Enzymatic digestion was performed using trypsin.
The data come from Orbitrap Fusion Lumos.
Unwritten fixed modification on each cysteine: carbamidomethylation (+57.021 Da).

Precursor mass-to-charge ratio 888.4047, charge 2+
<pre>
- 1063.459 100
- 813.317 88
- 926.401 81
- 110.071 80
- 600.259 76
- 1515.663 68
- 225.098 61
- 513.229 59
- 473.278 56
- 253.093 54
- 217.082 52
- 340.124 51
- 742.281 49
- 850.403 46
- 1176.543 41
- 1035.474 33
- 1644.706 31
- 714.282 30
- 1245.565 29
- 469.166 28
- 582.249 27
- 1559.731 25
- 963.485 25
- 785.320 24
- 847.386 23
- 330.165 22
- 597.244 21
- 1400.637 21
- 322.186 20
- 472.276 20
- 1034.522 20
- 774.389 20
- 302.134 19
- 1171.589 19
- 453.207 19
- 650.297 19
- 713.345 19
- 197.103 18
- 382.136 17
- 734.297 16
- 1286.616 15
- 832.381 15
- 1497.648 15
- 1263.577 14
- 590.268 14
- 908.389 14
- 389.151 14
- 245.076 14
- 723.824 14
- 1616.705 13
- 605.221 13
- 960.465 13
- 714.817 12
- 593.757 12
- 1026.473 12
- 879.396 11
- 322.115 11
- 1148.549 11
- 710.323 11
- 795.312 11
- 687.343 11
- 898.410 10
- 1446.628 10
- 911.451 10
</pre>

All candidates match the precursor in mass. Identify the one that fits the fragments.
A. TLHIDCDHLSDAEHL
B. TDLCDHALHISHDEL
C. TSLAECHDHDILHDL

TDLCDHALHISHDEL, listed as B. Count the b and y ions that match: 1 for A, 23 for B and 1 for C.

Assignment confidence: 99%
Peak labels:
H immonium 110.071
int. SH-CO 197.103
b2+ 217.082
int. SH 225.098
int. DE 245.076
int. DH 253.093
int. SHD-H2O 322.115
int. HAL 322.186
b3+ 330.165
int. SHD 340.124
int. HDE 382.136
int. DLC 389.151
int. ISHD 453.207
int. SHDE 469.166
y4+ 513.229
y5-H2O+ 582.249
y5+ 600.259
b5+ 605.221
y6+ 713.345
a6+ 714.282
y12-H2O++ 714.817
y12++ 723.824
b6+ 742.281
a7+ 785.320
b7-H2O+ 795.312
b7+ 813.317
y7+ 850.403
precursor-H2O++ 879.396
a8+ 898.410
b8-H2O+ 908.389
b8+ 926.401
y8+ 963.485
y9+ 1034.522
b9+ 1063.459
a10+ 1148.549
y10+ 1171.589
b10+ 1176.543
b11-H2O+ 1245.565
b11+ 1263.577
y11+ 1286.616
b12+ 1400.637
y12+ 1446.628
b13-H2O+ 1497.648
b13+ 1515.663
y13+ 1559.731
a14+ 1616.705
b14+ 1644.706